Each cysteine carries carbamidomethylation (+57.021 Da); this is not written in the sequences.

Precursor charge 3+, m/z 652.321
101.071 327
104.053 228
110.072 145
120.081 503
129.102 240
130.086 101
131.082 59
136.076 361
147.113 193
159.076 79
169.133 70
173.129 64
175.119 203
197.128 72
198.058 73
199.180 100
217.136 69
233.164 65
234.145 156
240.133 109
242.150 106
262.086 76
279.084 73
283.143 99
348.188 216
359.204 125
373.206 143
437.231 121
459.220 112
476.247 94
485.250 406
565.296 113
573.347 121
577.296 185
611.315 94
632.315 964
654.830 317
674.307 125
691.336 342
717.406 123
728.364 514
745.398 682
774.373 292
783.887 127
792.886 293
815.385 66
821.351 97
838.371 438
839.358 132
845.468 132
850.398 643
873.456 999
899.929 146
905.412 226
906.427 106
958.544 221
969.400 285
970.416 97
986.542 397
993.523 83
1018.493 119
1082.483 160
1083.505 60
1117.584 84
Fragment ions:
147.11	y1
234.15	y2
348.19	y3
476.25	y4
577.30	y5
691.34	y6
838.37	y7
485.25	b4
632.32	b5
745.40	b6
373.21	b6^2+
873.46	b7
437.23	b7^2+
986.54	b8
1117.58	b9
129.10	y1-18
130.09	y1-17
459.22	y4-17
674.31	y6-17
774.37	y7-64
821.35	y7-17
905.41	y8-64
1018.49	y9-64
728.36	b6-17
717.41	a6
845.47	a7
958.54	a8
242.15	internal LQ
262.09	internal M(+15.99)N
279.08	internal MM(+15.99)
101.07	imm(Q)
104.05	imm(M)
120.08	imm(F)
Top candidate: NRVDFLQLMM(+15.99)NTQNSK
Reliability: 99%
Also possible: none
Share of listed intensity explained: 67%
Bond coverage: 12 of 15
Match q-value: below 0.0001
Observed mass: 1953.941 Da
Order not fixed by the main ion series: N1-D4

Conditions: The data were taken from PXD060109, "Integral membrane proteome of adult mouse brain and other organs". The analysed material came from Mus musculus. Peptides were generated by digestion with trypsin.